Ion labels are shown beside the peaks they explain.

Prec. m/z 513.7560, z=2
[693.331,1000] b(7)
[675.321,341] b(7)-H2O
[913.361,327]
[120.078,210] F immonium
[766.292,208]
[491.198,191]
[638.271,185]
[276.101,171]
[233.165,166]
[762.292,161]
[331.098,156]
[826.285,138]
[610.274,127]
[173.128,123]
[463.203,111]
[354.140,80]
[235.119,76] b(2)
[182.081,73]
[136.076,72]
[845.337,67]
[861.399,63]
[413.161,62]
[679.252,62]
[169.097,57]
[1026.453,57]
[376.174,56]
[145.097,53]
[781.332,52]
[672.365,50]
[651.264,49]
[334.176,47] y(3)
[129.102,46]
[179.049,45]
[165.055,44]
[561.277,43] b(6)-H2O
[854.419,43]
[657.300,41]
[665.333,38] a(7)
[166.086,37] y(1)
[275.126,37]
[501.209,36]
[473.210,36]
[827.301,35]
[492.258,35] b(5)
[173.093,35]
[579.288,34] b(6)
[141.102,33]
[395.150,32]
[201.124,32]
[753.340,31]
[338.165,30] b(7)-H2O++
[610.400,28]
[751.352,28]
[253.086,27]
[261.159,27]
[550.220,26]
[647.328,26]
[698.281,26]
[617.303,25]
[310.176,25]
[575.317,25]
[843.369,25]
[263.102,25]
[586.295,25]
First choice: HPAVSSNPAF
Confidence: low
Other candidates: HPVASSNPAF, very low
The peaks leave doubt about the order of one residue pair.
Measured neutral mass: 1025.497 Da

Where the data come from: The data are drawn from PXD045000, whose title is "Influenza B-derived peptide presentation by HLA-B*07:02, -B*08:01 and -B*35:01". The biological source of the sample is Homo sapiens. The sample: strain: C1R.B*35:01; material: B-lymphoblastoid cells; genotype: transfected with HLA-B*35:01; treatment: uninfected; extract: HLA class I peptides immunopurified with W6/32 antibody; fraction: pool 1. The peptides went into the measurement without being digested by a protease. Run on Q Exactive.